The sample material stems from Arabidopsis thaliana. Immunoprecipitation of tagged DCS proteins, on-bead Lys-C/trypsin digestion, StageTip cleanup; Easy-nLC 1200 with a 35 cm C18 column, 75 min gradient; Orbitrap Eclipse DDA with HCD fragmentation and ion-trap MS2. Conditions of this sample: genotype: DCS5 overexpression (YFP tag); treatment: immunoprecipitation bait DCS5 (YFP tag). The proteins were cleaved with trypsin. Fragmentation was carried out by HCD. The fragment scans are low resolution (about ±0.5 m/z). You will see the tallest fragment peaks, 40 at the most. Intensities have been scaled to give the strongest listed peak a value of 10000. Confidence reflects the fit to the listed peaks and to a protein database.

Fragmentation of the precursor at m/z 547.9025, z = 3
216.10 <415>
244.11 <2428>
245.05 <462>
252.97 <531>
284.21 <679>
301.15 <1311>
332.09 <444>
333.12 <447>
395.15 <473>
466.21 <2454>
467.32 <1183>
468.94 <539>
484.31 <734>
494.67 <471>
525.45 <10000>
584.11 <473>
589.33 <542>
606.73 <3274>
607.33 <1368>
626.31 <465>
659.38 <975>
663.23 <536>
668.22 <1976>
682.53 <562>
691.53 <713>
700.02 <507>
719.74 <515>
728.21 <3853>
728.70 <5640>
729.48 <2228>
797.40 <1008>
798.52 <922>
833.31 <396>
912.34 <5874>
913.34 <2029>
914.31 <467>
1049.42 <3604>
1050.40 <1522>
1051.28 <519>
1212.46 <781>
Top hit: SVGWYHDESDSGFR (confident, 99%)
Modifications: none | Elemental formula: C72H96N20O25 | Error: +0.1 ppm | Explained intensity: 66% | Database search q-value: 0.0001 | Protein match: Uncharacterized protein At5g18850 (At5g18850, Q0WRT5) | Location: 65-78 | Taxon: Arabidopsis thaliana | Precursor neutral mass: 1640.686 Da
Ion assignments: a3 (216.10), b3 (244.11), y4 (466.21), y9++ (525.45), y10++ (606.73), y6 (668.22), y11++ (700.02), y12++ (728.70), y7 (797.40), y8 (912.34), y8 M+1 (913.34), y9 (1049.42), y9 M+1 (1050.40), y10 (1212.46)